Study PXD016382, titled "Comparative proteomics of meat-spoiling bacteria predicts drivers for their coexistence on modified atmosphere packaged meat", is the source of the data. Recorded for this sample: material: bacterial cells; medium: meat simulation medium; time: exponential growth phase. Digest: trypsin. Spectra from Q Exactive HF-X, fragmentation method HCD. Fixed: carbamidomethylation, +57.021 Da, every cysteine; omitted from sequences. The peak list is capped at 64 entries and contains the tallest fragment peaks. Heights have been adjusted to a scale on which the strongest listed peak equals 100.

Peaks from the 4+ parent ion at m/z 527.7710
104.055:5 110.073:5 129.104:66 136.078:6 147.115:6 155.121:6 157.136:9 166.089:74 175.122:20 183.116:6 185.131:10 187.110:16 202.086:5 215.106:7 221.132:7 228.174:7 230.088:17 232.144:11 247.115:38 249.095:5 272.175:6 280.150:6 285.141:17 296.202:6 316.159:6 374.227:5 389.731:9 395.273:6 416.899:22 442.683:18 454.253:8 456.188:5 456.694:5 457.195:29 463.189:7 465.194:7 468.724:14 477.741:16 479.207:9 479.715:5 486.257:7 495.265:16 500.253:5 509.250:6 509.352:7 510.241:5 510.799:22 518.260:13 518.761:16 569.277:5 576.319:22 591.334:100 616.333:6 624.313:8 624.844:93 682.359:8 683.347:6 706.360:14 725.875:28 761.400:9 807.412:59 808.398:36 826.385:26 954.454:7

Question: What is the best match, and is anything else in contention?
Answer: LASNNSASDPMLENRPVHR
Probability: 99%

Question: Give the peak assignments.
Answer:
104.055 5 imm M
110.073 5 imm H
129.104 66 ?
136.078 6 ?
147.115 6 ?
155.121 6 ?
157.136 9 a(2)
166.089 74 ?
175.122 20 y(1)
183.116 6 ?
185.131 10 b(2)
187.110 16 ?
202.086 5 ?
215.106 7 ?
221.132 7 ?
228.174 7 ?
230.088 17 ?
232.144 11 ?
247.115 38 ?
249.095 5 ?
272.175 6 ?
280.150 6 ?
285.141 17 ?
296.202 6 ?
316.159 6 ?
374.227 5 ?
389.731 9 y(6) 2+
395.273 6 ?
416.899 22 y(10) 3+
442.683 18 ?
454.253 8 y(7) 2+
456.188 5 ?
456.694 5 ?
457.195 29 ?
463.189 7 ?
465.194 7 ?
468.724 14 ?
477.741 16 ?
479.207 9 ?
479.715 5 ?
486.257 7 ?
495.265 16 ?
500.253 5 b(5)
509.250 6 ?
509.352 7 ?
510.241 5 ?
510.799 22 y(8) 2+
518.260 13 ?
518.761 16 ?
569.277 5 b(6)-H2O
576.319 22 y(9) 2+
591.334 100 ?
616.333 6 y(10)-NH3 2+
624.313 8 ?
624.844 93 y(10) 2+
682.359 8 y(11) 2+
683.347 6 ?
706.360 14 ?
725.875 28 y(12) 2+
761.400 9 y(13) 2+
807.412 59 ?
808.398 36 ?
826.385 26 ?
954.454 7 ?

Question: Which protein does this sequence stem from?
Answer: ATP synthase gamma chain (atpG, A0A1D2LG36, Brochothrix thermosphacta), residues 56 to 74.

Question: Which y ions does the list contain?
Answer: y1, y6, y7, y8, y9, y10, y11, y12 and y13.

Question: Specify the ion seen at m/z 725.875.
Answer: That peak, m/z 725.875, is y(12) 2+: the last 12 residues (SDPMLENRPVHR), charge 2+.

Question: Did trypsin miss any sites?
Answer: The peptide contains none.